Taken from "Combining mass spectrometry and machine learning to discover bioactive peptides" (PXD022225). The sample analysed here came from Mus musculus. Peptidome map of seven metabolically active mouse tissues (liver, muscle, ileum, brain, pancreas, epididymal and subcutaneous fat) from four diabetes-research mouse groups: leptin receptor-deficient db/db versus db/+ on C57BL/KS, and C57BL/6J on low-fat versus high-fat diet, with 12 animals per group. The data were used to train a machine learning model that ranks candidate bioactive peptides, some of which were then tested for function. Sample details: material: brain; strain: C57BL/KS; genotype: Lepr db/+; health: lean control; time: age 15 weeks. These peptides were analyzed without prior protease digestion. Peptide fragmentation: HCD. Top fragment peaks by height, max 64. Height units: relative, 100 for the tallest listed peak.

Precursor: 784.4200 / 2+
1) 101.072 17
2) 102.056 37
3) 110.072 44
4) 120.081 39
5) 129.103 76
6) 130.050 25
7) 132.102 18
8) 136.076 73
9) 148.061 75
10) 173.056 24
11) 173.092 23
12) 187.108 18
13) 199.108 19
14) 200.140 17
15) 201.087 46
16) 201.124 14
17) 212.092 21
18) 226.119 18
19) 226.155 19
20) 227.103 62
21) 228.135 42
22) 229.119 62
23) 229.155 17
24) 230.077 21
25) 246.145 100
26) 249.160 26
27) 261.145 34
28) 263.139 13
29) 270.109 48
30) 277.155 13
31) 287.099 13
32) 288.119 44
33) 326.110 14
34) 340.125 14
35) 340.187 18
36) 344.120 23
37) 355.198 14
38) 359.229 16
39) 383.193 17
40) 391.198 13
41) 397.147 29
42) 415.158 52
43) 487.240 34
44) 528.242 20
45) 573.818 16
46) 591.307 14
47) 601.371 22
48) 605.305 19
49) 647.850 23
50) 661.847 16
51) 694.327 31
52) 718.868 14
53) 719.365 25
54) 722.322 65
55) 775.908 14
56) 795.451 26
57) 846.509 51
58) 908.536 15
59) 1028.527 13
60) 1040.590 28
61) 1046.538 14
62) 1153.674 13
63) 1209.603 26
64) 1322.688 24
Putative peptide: DGGGGALGHPKVYINL
Estimated confidence: high, 99%
Modifications: none; Calculated monoisotopic mass: 1566.8154 Da; Mass error: +6.4 ppm; Intensity explained: 53%; Bond coverage: 11 of 15; Taxon: Mus musculus
Annotation:
132.10 y1
246.15 y2
359.23 y3
846.51 y7
1040.59 y9
1153.67 y10
173.06 b2
230.08 b3
287.10 b4
344.12 b5
415.16 b6
528.24 b7
722.32 b9
1046.54 b12
1209.60 b13
605.31 b13 2+
1322.69 b14
661.85 b14 2+
718.87 b15 2+
228.14 y2-H2O
229.12 y2-NH3
326.11 b5-H2O
397.15 b6-H2O
1028.53 b12-H2O
694.33 a9
775.91 prec-NH3 2+
226.16 internal PK
249.16 internal YI-CO
263.14 internal VY
277.16 internal YI
391.20 internal YIN
601.37 internal PKVYI
110.07 immonium H
136.08 immonium Y